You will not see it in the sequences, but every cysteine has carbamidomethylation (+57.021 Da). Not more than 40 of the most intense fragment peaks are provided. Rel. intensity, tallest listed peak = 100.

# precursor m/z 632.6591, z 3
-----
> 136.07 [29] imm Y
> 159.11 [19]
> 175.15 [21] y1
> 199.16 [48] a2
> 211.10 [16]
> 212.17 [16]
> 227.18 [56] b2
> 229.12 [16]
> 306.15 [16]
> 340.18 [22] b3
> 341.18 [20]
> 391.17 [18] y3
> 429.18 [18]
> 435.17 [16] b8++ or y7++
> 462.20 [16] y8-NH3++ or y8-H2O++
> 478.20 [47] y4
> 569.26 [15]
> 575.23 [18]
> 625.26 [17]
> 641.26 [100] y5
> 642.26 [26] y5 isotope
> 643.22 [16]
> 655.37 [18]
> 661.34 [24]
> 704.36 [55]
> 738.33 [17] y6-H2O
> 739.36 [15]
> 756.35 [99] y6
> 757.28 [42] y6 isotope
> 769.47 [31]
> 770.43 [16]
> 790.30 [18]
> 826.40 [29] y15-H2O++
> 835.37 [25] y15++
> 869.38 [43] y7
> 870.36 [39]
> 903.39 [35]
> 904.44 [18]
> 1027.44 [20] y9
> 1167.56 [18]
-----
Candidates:
1) LLILDEATSALDYSSER (99%)
Modified residues: none | Elemental formula: C82H134N20O31 | Monoisotopic mass: 1894.9524 Da | Explained intensity: 59% | Protein match: Cyclic nucleotide-regulated ABC bacteriocin/lantibiotic exporters (Tery_1352, Q116A9) | Protein positions: 917-933 | Taxon: Trichodesmium erythraeum | Residues the ladder does not order: L4-T8, S9-A10, S15-E16

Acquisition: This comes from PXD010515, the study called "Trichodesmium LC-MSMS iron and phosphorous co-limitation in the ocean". The sample analysed here came from Trichodesmium erythraeum IMS101. Sample conditions: strain: IMS101. The enzyme used for digestion was trypsin. The experiment used Orbitrap Fusion as its mass spectrometer. Fragment masses are of low resolution, good to about 0.5 m/z.